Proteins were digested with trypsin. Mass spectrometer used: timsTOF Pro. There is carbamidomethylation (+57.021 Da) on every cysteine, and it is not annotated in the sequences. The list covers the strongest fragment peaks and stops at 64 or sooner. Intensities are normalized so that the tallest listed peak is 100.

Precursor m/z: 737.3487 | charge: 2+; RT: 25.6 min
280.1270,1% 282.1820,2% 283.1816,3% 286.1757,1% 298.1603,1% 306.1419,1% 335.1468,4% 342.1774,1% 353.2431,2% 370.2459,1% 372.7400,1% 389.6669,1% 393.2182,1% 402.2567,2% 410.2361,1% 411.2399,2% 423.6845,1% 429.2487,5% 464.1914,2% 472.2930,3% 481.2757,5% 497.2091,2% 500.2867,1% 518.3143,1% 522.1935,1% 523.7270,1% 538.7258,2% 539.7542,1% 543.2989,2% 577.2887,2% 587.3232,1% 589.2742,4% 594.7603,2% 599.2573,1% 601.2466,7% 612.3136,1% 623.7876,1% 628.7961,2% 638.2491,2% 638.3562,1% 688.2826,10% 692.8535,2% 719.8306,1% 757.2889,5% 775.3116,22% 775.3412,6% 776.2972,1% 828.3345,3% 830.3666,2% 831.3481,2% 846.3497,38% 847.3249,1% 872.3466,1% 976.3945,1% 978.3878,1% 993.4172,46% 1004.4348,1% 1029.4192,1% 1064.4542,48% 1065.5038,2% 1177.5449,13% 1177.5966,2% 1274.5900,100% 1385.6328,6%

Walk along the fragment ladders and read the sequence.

Precursor m/z = 737.3487, charge = 2+, neutral mass = 1472.683 Da.

The y-ion series, read from the C-terminus, with a start of 19.018 (water plus a proton):
y2 335.1468: +316.1290 = tentatively C(+57.02) + R, order unknown
y3 464.1914: +129.0446 = E
y4 601.2466: +137.0552 = H
y5 688.2826: +87.0360 = S
y6 775.3116: +87.0290 = S
y7 846.3497: +71.0381 = A
y8 993.4172: +147.0675 = F
y9 1064.4542: +71.0370 = A
y10 1177.5449: +113.0907 = L/I
y11 1274.5900: +97.0451 = P
Last y ion to MH+: 199.10 = tentatively A + Q, order unknown

b-ion series, N-terminus onward, starting at 1.007 (a proton):
b ion 410.2361: +409.2288 = residues not identified by this step
b ion 481.2757: +71.0396 = A

These singly charged ions give only part of the sequence: <gap 199.10>PLAFASSHE<gap 316.1290>. Each L may be isoleucine.

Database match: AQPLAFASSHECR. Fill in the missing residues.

199.10: AQ, 199.096 by calculation
316.1290: C(cam)R, 316.132 by calculation
The whole peptide comes to 1472.683 Da, against 1472.683 measured.

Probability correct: 99%
Explained peaks:
mz,ion
280.1270,b3-NH3+
282.1820,int. PLA
306.1419,int. FAS
335.1468,y2+
393.2182,b4-NH3+
410.2361,b4+
423.6845,y7++
429.2487,int. PLAF
464.1914,y3+
481.2757,b5+
497.2091,y8++
500.2867,int. PLAFA
523.7270,y9-H2O++
589.2742,y10++
601.2466,y4+
628.7961,y11-H2O++
688.2826,y5+
775.3116,y6+
828.3345,y7-H2O+
846.3497,y7+
976.3945,y8-NH3+
993.4172,y8+
1064.4542,y9+
1177.5449,y10+
1274.5900,y11+
1385.6328,y12-NH3+